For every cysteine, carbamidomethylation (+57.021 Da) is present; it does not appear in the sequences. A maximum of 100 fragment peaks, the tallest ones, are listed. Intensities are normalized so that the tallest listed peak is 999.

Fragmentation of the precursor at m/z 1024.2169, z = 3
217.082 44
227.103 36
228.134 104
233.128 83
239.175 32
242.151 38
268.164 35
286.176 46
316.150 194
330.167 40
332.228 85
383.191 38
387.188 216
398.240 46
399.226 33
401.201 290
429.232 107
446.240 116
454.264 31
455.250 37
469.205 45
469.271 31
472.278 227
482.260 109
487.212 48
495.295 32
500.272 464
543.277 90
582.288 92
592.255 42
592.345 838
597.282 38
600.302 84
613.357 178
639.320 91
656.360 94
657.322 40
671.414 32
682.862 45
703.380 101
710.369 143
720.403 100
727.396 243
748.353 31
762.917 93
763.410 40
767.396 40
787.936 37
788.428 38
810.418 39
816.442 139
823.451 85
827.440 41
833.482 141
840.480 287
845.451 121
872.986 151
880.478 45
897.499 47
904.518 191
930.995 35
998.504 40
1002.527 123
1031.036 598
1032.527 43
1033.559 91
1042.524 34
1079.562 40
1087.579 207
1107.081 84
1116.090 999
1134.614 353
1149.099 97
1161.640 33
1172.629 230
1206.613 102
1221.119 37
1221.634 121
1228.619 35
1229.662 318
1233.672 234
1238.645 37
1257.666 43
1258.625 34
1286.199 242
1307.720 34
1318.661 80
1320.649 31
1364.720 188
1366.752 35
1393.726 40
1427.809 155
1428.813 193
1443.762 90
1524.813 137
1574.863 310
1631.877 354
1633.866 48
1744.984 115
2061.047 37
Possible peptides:
* AITDVINIGIGGSDLGPLMVTEALQPYGKK | near certain
Modified residues: none; Elemental formula: C137H228N34O43S; Calculated monoisotopic mass: 3069.6420 Da; Matched intensity: 75%; From protein: Glucose-6-phosphate isomerase (NEMVEDRAFT_v1g189712, A7SGU1); Observed mass: 3069.629 Da; Residues the ladder does not order: A1-I2, G12-D14, P17-L18, G28-K30
Assignments:
1116.090 → y22++
592.345 → y5
1031.036 → y20++
500.272 → b5
1631.877 → y15
1134.614 → y10
1229.662 → y24++
1574.863 → y14
401.201 → b4
840.480 → b8
727.396 → b7
1286.199 → y25++
1233.672 → y11
1172.629 → y23++
472.278 → a5
1087.579 → y21++
316.150 → internal TDV
904.518 → y8
1364.720 → y12
613.357 → b6
872.986 → y16++
710.369 → b7-NH3
833.482 → y7
816.442 → y15++
1002.527 → y19++
446.240 → internal PYGK
1744.984 → y16
482.260 → b5-H2O
429.232 → internal ITDV
228.134 → internal IN
703.380 → y6-NH3
720.403 → y6
1033.559 → y9
1443.762 → y28++
332.228 → y3
823.451 → b8-NH3
1107.081 → y22-H2O++
897.499 → b9
286.176 → b3
398.240 → internal INIG
880.478 → b9-NH3
682.862 → y12++
217.082 → internal TD
330.167 → internal ITD
383.191 → b4-H2O
242.151 → internal LQ
787.936 → y14++
2061.047 → y20
268.164 → b3-H2O
495.295 → y4

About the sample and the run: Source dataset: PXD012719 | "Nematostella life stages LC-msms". Sample origin: Nematostella vectensis. The proteins underwent trypsin digestion. Instrument = Q Exactive; fragmentation = HCD.